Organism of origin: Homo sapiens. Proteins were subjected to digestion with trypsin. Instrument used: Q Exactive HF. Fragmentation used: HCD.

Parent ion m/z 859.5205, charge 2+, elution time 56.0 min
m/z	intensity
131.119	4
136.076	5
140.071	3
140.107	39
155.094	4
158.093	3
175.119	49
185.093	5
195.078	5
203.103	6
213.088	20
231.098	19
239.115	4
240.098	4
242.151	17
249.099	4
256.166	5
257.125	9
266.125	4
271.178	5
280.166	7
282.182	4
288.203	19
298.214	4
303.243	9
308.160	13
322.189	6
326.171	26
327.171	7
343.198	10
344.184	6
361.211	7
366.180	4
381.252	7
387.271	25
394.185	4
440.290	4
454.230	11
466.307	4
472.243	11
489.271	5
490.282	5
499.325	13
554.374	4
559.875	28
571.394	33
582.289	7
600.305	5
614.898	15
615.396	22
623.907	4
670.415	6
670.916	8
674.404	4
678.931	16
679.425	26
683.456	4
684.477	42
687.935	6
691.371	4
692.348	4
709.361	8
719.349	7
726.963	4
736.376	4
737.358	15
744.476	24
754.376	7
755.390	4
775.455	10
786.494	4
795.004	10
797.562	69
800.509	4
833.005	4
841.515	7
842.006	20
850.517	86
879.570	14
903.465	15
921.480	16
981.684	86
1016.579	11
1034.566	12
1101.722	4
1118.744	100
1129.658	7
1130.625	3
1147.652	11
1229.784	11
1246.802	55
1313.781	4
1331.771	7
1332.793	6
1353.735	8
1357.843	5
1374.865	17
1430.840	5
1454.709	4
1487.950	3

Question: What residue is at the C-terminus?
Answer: R, arginine.

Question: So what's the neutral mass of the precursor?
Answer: 1717.026 Da, from (m/z − 1.00728) × 2.

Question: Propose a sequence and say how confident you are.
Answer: ETLQQHK[Propionyl]LLK[Propionyl]VIR (90%)

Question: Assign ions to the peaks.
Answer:
* 175.119 = y1
* 288.203 = y2
* 387.271 = y3
* 571.394 = y4
* 684.477 = y5
* 797.562 = y6
* 981.684 = y7
* 1118.744 = y8
* 559.875 = y8^2
* 1246.802 = y9
* 623.907 = y9^2
* 1374.865 = y10
* 687.935 = y10^2
* 1487.950 = y11
* 744.476 = y11^2
* 795.004 = y12^2
* 231.098 = b2
* 344.184 = b3
* 472.243 = b4
* 600.305 = b5
* 737.358 = b6
* 921.480 = b7
* 1034.566 = b8
* 1147.652 = b9
* 1331.771 = b10
* 1430.840 = b11
* 158.093 = y1-NH3
* 271.178 = y2-NH3
* 1101.722 = y8-NH3
* 1229.784 = y9-NH3
* 615.396 = y9-NH3^2
* 1357.843 = y10-NH3
* 679.425 = y10-NH3^2
* 786.494 = y12-NH3^2
* 213.088 = b2-H2O
* 326.171 = b3-H2O
* 454.230 = b4-H2O
* 582.289 = b5-H2O
* 719.349 = b6-H2O
* 903.465 = b7-H2O
* 1130.625 = b9-NH3
* 203.103 = a2
* 709.361 = a6
* 850.517 = prec-H2O^2
* 242.151 = internal LQ
* 257.125 = internal QQ
* 266.125 = internal QH
* 298.214 = internal K[Propionyl]L
* 322.189 = internal HK[Propionyl]
* 343.198 = internal TLQ
* 394.185 = internal QQH

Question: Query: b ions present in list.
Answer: b2, b3, b4, b5, b6, b7, b8, b9, b10 and b11.

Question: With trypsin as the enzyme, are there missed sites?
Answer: None were missed.

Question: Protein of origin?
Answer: Putative endoplasmin-like protein (HSP90B2P, Q58FF3), residues 106 to 118; number of other genes with the same peptide: 1.

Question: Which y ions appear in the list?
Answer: y1, y2, y3, y4, y5, y6, y7, y8, y9, y10, y11 and y12.